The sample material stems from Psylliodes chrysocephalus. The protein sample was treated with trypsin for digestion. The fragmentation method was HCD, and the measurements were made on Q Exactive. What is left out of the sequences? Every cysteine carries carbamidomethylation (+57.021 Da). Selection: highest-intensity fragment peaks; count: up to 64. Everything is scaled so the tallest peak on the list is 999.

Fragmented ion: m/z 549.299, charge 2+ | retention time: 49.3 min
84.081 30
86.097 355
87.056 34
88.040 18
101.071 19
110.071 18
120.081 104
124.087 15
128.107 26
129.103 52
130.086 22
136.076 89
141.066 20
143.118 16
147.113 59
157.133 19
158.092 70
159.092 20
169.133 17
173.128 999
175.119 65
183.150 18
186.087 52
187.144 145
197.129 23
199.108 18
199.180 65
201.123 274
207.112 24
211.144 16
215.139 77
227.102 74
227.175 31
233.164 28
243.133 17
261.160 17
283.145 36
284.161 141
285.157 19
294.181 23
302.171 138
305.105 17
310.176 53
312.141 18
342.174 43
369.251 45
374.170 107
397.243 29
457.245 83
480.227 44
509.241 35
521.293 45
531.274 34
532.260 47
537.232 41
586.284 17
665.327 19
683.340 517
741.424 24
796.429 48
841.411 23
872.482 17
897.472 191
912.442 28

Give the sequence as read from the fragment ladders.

For the precursor at m/z 549.299 in charge state 2+, the neutral mass is 1096.583 Da.

Starting from water plus a proton (19.018), the y series reads from the C-terminus:
y1 147.113: +128.095 = K
y2 310.176: +163.063 = Y
y3 457.245: +147.069 = F
y4 586.284: +129.039 = E
y5 683.340: +97.056 = P
y6 796.429: +113.089 = L/I
y7 897.472: +101.043 = T
From the last y ion to the intact peptide (MH+): 200.12 = a gap that could be L/I + S, or T + V

From the N-terminus, the b series, with one proton (1.007) as its origin:
b2 201.123: +200.116 = a gap that could be L/I + S, or T + V
b3 302.171: +101.048 = T

Sequence with mass gaps: [gap 200.116]TLPEFYK. Read L as L or I.

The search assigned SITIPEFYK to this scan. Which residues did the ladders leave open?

SI weighs 200.116, for the gap of 200.116.
The whole peptide comes to 1096.580 Da, against 1096.583 measured.

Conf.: near certain
Assigned peaks:
147.113	y1
310.176	y2
457.245	y3
586.284	y4
683.340	y5
342.174	y5^2
796.429	y6
897.472	y7
201.123	b2
302.171	b3
129.103	y1-H2O
130.086	y1-NH3
665.327	y5-H2O
284.161	b3-H2O
397.243	b4-H2O
173.128	a2
183.150	internal IP-CO
187.144	internal IT-CO
197.129	internal IT-H2O
199.108	internal PE-CO
211.144	internal IP
215.139	internal IT
227.102	internal PE
374.170	internal PEF
537.232	internal PEFY
84.081	K-NH3 immonium
86.097	L/I immonium
120.081	F immonium
136.076	Y immonium